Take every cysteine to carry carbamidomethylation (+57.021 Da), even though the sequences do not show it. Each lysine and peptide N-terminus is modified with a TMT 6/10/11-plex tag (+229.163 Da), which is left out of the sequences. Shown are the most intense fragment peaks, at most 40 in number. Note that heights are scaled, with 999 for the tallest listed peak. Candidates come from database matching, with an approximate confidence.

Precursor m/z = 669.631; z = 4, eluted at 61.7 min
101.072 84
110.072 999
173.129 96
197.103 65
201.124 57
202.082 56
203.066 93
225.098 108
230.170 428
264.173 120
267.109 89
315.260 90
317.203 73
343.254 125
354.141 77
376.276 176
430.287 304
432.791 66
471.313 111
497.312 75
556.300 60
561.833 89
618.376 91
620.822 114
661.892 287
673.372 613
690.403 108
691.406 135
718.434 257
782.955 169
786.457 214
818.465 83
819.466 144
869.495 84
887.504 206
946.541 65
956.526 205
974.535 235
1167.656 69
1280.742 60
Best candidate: IQSDLTSHEISLEEMKK
How sure: 0.99
Formula: C108[13C]12H202N25[15N]3O37S; Cleavages seen: 14 of 16; From protein: Dystrophin (Dmd, P11531); Taxon: Mus musculus; Residues the ladder does not order: S3-D4, M15-K16
Annotation: Imm-Q (101.072), Imm-H (110.072), internal IS-CO (173.129), internal SH-CO (197.103), internal IS (201.124), internal SD (203.066), internal SH (225.098), whole tag (230.170), internal HE (267.109), a1 (315.260), b1 (343.254), internal SHE (354.141), y1 (376.276), y3(2+) (432.791), b2 (471.313), y4(2+) (497.312), b8(2+) (556.300), y5(2+) (561.833), y6(2+) (618.376), b9(2+) (620.822), y7(2+) (661.892), b4 (673.372), y8(2+) (718.434), y9(2+) (782.955), b5 (786.457), b6-H2O (869.495), b6 (887.504), a7 (946.541), b7-H2O (956.526), b7 (974.535)

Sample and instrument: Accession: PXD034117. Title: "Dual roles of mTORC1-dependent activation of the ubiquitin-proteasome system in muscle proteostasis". The biological material was derived from Mus musculus. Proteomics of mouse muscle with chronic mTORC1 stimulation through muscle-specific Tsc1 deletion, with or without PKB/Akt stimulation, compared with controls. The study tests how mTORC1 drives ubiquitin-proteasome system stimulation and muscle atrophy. Digestion enzyme: trypsin. Note that the instrument was Q Exactive HF.